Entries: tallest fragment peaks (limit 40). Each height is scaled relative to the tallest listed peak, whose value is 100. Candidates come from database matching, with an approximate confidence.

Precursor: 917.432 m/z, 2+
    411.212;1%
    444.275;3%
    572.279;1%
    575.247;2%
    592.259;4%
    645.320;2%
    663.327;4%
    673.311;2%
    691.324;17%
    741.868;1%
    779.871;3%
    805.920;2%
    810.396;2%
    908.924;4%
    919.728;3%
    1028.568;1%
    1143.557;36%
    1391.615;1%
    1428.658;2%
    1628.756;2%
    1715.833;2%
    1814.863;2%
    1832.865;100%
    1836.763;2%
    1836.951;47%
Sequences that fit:
  YLEADVPQSDNGTPSIK (0.60)
Measured neutral mass: 1832.849 Da
Peak identities: y11 1143.557 | b6 691.324 | precursor-NH3++ 908.924 | b5 592.259 | a6 663.327 | y4 444.275 | b6-H2O 673.311 | y14 1428.658 | y11++ 572.279

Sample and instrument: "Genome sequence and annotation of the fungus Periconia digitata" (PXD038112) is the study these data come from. The specimen is from Periconia digitata. The sample: strain: Y3 (CNCM I-4278); material: mycelium. The digestion used trypsin. Data acquired on timsTOF Pro.